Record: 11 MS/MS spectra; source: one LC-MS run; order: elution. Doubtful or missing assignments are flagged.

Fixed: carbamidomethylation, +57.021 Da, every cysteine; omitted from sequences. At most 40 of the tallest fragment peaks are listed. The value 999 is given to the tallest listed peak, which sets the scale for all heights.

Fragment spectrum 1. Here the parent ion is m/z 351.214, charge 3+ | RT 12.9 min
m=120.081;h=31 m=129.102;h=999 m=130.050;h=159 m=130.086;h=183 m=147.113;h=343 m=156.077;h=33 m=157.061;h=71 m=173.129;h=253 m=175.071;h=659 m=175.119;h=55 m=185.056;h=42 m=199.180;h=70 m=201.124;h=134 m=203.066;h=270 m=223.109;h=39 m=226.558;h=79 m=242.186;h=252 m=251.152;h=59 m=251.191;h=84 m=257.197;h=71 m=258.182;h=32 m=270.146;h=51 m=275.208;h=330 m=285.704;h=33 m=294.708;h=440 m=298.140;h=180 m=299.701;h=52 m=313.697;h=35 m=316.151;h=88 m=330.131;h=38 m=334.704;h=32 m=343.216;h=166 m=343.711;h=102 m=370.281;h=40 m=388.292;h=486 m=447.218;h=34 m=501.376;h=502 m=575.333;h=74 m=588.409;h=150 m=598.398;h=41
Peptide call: IHLIKDGGAK - 0.30; else SLTRVKGYK - 0.15; else something else - 0.55
Another sequence also explains some of the peaks.
Fragment annotation under the best match: y1-H2O at 129.102, y1-NH3 at 130.086, y1 at 147.113, y2-NH3 at 201.124, b2 at 251.152, y5 at 447.218

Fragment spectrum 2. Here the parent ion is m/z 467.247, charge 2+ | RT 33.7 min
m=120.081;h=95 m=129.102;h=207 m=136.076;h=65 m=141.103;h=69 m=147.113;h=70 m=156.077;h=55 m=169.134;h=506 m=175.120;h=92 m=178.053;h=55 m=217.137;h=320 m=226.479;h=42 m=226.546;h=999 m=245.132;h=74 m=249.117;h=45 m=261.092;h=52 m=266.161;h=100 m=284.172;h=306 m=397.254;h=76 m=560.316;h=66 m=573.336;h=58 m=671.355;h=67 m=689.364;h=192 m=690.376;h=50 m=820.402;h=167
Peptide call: LMEYIHK - 0.99
Fragment annotation: y1-H2O at 129.102, imm(Y) at 136.076, y1 at 147.113, a2 at 217.137, b2 at 245.132, y2-H2O at 266.161, y2 at 284.172, y3 at 397.254, y4 at 560.316, y5-H2O at 671.355, y5 at 689.364, y6 at 820.402

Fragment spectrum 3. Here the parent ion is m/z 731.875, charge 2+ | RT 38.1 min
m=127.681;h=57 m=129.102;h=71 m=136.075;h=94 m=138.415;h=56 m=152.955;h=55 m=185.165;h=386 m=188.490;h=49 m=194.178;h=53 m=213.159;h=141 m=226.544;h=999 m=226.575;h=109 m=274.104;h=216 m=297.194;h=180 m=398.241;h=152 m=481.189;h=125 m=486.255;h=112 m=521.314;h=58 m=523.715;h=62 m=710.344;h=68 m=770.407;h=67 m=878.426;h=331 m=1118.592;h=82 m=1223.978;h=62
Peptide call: LVSGEVPAKTPSYD - 0.90
Fragment annotation: imm(Y) at 136.075, a2 at 185.165, b2 at 213.159, int SGE at 274.104, int PAK at 297.194, int PAKT at 398.241, y4 at 481.189, b5 at 486.255, y6 at 710.344, y8 at 878.426

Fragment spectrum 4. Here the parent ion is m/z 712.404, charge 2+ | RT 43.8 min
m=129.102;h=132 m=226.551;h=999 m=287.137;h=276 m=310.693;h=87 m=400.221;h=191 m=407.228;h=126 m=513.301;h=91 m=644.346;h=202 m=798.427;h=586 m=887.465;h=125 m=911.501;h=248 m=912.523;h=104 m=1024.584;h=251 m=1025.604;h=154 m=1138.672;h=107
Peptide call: SAQIIIPQNQVGR - 0.90
Fragment annotation: b3 at 287.137, b4 at 400.221, b5 at 513.301, y7 at 798.427, y8 at 911.501, y9 at 1024.584

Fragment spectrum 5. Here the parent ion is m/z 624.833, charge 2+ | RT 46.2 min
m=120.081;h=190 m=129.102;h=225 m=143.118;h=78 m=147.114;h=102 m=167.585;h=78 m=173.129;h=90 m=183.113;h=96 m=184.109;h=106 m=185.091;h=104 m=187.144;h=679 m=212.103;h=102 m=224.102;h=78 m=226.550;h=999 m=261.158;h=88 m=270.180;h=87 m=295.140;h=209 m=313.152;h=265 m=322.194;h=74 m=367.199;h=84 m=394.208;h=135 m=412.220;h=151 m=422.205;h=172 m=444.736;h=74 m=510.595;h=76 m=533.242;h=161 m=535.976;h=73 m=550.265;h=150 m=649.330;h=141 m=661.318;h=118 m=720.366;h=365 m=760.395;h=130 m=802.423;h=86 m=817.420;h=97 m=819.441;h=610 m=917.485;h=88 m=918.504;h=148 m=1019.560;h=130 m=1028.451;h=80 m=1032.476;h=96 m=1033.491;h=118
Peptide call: AGTTVVAVQGW(+31.99)K - 0.90
Fragment annotation: y1-H2O at 129.102, y1 at 147.114, b3-H2O at 212.103, int VVA at 270.180, b4-H2O at 313.152, b5-H2O at 412.220, y3 at 422.205, y4-NH3 at 533.242, y4 at 550.265, y5 at 649.330, y6 at 720.366, y7-NH3 at 802.423, y7 at 819.441, y8 at 918.504, y9 at 1019.560

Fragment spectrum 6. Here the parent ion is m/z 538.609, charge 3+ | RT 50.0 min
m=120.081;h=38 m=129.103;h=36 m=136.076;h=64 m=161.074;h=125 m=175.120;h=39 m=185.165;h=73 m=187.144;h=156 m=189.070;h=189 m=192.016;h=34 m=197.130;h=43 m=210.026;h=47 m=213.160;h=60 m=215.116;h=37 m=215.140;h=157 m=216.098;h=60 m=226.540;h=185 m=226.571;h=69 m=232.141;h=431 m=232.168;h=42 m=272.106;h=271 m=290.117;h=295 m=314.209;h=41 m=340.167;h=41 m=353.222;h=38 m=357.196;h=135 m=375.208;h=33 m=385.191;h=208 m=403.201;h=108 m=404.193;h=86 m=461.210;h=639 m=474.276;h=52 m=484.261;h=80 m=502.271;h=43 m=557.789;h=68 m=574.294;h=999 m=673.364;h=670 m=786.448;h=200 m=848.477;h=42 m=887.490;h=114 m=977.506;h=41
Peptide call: SQVSPHEFLQEVGR at M+1 - 0.75; else something else - 0.25
Fragment annotation: imm(F) at 120.081, y1 at 175.120, y2-NH3 at 215.116, b2 at 216.098, y2 at 232.141, y9^2 at 557.789, y8 at 977.506

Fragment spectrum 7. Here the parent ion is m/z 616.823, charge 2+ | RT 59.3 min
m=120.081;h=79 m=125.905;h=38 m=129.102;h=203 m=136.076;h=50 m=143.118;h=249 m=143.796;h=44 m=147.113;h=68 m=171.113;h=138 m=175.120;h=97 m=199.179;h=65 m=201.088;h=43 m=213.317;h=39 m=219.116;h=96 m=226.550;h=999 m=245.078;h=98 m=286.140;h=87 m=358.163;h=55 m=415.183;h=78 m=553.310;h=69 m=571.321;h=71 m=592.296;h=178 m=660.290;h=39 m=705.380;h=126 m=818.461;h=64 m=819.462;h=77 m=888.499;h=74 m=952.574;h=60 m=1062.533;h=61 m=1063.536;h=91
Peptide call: GLDELISSEAAK - 0.99
Fragment annotation: y1-H2O at 129.102, a2 at 143.118, y1 at 147.113, b2 at 171.113, b3 at 286.140, int LDE at 358.163, b4 at 415.183, y6 at 592.296, y7 at 705.380, y8 at 818.461, y10 at 1062.533

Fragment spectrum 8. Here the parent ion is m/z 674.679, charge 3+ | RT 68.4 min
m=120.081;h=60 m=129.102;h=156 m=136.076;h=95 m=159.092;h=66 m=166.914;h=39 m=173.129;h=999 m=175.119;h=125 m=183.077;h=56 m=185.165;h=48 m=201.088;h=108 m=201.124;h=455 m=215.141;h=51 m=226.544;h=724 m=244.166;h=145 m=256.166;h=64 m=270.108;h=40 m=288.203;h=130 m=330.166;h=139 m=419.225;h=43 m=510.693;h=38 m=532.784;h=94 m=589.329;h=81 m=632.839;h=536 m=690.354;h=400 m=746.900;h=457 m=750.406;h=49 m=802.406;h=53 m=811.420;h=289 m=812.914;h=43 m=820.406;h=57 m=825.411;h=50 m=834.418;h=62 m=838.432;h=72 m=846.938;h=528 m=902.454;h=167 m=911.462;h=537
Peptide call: SLEAELDSLQVGYGR(+14.02)GTGR - 0.80; else something else - 0.20
Fragment annotation: imm(Y) at 136.076, a2 at 173.129, y1 at 175.119, int EA-H2O at 183.077, int EA at 201.088, b2 at 201.124, b3 at 330.166, y8^2 at 419.225, y10^2 at 532.784, y11^2 at 589.329, y12^2 at 632.839, y13^2 at 690.354, y14^2 at 746.900, y15-H2O^2 at 802.406, y15^2 at 811.420, y8-NH3 at 820.406, y16-NH3^2 at 838.432, y16^2 at 846.938, y17-H2O^2 at 902.454, y17^2 at 911.462

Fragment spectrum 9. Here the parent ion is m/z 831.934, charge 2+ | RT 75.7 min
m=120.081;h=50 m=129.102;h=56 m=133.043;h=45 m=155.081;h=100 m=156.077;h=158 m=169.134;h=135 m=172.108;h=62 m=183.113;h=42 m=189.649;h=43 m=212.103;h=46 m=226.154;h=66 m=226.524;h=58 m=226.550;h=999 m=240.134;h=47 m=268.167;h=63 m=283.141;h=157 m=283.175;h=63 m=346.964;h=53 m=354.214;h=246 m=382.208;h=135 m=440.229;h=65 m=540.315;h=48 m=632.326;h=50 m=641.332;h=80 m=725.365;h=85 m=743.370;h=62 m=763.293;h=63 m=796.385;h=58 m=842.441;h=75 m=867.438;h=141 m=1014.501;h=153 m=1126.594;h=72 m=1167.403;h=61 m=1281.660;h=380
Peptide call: AGGPVPGLFAAGEVAGGVH - 0.90
Fragment annotation: imm(F) at 120.081, y1 at 156.077, int GGP at 212.103, int PGL at 268.167, b4 at 283.141, a5 at 354.214, b5 at 382.208, y5 at 440.229, y14-H2O^2 at 632.326, y14^2 at 641.332, y8 at 725.365, y9 at 796.385, y10 at 867.438, y11 at 1014.501, y14 at 1281.660

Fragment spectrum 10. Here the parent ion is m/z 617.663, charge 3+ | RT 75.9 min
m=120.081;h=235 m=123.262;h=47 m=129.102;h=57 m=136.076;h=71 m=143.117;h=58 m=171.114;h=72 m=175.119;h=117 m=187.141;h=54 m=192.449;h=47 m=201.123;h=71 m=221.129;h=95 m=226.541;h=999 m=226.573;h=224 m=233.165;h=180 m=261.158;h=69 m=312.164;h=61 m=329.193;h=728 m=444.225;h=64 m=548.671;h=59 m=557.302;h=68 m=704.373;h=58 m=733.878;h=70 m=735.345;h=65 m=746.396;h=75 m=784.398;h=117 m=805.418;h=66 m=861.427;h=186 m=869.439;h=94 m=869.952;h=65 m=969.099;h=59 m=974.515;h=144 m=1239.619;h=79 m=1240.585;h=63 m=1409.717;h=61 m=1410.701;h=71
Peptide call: unknown

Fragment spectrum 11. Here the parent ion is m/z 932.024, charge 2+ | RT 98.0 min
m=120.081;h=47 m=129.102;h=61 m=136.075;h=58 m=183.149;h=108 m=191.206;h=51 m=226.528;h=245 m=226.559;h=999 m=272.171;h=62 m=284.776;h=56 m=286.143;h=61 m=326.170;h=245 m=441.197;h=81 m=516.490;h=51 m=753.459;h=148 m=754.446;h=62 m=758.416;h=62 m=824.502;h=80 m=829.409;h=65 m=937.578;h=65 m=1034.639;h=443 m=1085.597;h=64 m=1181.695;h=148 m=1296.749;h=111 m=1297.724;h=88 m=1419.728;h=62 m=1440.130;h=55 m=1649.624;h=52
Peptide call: AGLDPIDFPIAPTVALPR - 0.65; else AGLDPIDFPIAPTVAIPR - 0.25
Leucine and isoleucine cannot be told apart here.
Fragment annotation under the best match: imm(F) at 120.081, y2 at 272.171, int LDP at 326.170, int DPID at 441.197, y7 at 753.459, y8 at 824.502, b8 at 829.409, y9 at 937.578, y10 at 1034.639, y11 at 1181.695, y12 at 1296.749

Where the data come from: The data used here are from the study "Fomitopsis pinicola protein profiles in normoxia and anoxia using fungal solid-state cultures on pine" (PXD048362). Biological source: Fomitopsis pinicola. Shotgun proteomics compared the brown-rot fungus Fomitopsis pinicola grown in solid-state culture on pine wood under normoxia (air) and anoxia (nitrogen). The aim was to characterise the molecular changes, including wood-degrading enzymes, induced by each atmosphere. Digestion was done with trypsin. Tandem mass spectra were obtained on Orbitrap Exploris 480.